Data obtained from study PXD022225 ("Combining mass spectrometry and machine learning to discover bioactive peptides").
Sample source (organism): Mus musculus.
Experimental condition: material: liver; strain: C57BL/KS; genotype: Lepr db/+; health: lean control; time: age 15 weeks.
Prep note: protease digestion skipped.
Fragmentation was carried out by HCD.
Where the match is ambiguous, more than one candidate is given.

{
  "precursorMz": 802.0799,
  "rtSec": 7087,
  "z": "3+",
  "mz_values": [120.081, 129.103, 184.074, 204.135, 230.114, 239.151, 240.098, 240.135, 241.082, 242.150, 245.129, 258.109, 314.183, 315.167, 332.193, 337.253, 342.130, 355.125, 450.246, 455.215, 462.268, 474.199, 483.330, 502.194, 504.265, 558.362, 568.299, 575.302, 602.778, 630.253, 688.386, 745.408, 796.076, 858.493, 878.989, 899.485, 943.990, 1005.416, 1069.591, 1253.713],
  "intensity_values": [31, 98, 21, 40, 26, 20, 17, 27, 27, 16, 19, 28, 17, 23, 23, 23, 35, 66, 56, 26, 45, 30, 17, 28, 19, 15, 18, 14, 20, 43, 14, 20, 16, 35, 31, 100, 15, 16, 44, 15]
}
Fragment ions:
m/z 204.135: y2
m/z 332.193: y3
m/z 558.362: y5
m/z 899.485: y8
m/z 450.246: y8^2
m/z 1069.591: y10
m/z 1253.713: y12
m/z 878.989: y16^2
m/z 258.109: b2
m/z 314.183: y3-18
m/z 315.167: y3-17
m/z 240.098: b2-18
m/z 241.082: b2-17
m/z 355.125: b3-17
m/z 502.194: b4-17
m/z 630.253: b5-18
m/z 1005.416: b8-18
m/z 602.778: b10-18^2
m/z 230.114: a2
m/z 796.076: precursor-18^3
m/z 242.150: int. IQ
m/z 245.129: int. PF
m/z 342.130: int. PED
m/z 455.215: int. LPED
m/z 483.330: int. LIQK
m/z 504.265: int. PFMK
m/z 568.299: int. PEDLI
m/z 575.302: int. PFMKA
m/z 688.386: int. PFMKAI
m/z 120.081: imm(F)
Putative peptide: QENFEPFMKAIGLPEDLIQKG
Estimated confidence: 90%
Formula: C109H170N26O33S
Precursor error: +1.4 ppm
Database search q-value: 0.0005
Protein match: Fatty acid-binding protein, liver (Fabp1, P12710)
Residues: 12-32
Measured neutral mass: 2403.218 Da